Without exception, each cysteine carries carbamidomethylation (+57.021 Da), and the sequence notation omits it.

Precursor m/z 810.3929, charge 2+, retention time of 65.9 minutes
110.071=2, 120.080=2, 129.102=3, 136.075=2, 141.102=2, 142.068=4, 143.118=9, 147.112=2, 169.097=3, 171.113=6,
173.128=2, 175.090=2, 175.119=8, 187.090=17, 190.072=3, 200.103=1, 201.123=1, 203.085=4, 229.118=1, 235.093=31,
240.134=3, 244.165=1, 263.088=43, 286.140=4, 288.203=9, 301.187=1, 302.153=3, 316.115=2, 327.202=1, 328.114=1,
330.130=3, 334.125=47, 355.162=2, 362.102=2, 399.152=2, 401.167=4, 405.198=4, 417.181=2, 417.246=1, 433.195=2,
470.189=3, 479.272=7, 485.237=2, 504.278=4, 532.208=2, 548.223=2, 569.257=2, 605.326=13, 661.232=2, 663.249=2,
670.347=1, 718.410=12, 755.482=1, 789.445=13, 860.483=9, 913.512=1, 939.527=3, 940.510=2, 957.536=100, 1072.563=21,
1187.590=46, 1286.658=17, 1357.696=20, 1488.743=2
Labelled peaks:
internal PA-CO 141.102
internal AV-CO 143.118
internal PA 169.097
internal AV 171.113
internal MA-CO 175.090
y1 175.119
internal MA 203.085
a2 235.093
internal PAA 240.134
b2 263.088
internal AVD 286.140
y2 288.203
internal MAV 302.153
b3-H2O 316.115
internal DDP 328.114
internal VDD 330.130
b3 334.125
internal DPAA 355.162
internal DDPA 399.152
internal AVDD 401.167
a4 405.198
internal MAVD 417.181
y3 417.246
b4 433.195
y9++ 479.272
y4 504.278
b5 548.223
y5 605.326
b6 663.249
y13-H2O++ 670.347
y6 718.410
y7 789.445
y8 860.483
y9-H2O 939.527
y9-NH3 940.510
y9 957.536
y10 1072.563
y11 1187.590
y12 1286.658
y13 1357.696
y14 1488.743
Assignment: MMAVDDPAAITSEIR (99%)
Calculated monoisotopic mass: 1618.7695 Da
Mass error: +1.1 ppm
Matched intensity: 89%
Species: Homo sapiens
Measured neutral mass: 1618.771 Da
Order taken from the database: none

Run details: The sample derives from Homo sapiens. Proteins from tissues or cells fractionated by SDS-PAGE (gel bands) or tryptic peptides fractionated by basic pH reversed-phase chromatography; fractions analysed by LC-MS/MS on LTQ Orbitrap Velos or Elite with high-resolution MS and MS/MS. The sample: clinical group: histologically normal; time: adult; material: B cells; extract: basic reversed-phase peptide fractionation; method: basic reversed-phase fractionation, LTQ Orbitrap Elite; fraction: 06. Fragmentation method: HCD.